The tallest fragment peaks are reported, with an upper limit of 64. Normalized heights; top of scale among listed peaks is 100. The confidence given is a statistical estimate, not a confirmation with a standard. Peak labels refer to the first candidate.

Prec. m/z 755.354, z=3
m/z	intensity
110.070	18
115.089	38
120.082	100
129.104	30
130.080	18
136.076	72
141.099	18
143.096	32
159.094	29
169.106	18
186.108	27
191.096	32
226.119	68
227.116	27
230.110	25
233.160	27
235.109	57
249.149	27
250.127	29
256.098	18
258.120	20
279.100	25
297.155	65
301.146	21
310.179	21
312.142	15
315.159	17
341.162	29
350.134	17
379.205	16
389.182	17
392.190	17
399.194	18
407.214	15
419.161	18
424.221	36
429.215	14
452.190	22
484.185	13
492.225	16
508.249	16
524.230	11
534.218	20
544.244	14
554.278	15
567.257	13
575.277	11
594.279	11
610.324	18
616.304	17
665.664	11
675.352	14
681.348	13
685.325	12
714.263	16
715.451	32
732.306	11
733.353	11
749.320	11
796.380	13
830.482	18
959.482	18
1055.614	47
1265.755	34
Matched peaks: 120.082 immonium F, 129.104 y1-H2O, 136.076 immonium Y, 226.119 internal GAP, 235.109 a2, 297.155 y5-NH3 2+, 310.179 y2, 350.134 internal YDA, 424.221 y3, 610.324 y5, 681.348 y6, 749.320 b7, 796.380 y7
Interpretation: DFTQEGAPQAFIYDASVNYK [90%]
Elemental formula: C103H146N24O34; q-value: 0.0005; Source protein: Aconitate hydratase A (acn, Q8NQ98); Observed mass: 2263.040 Da; Order taken from the database: D1-A7, P8-Y13, S16-V17, Y19-K20

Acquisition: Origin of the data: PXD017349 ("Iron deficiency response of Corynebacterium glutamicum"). The sample comes from Corynebacterium glutamicum ATCC 13032. The sample: strain: ATCC 13032; genotype: wild type; material: cells; medium: glucose minimal medium; time: late exponential phase; treatment: regular iron; dose: 36 µM iron. Enzymatic digestion was performed using trypsin. Instrument = TripleTOF 6600.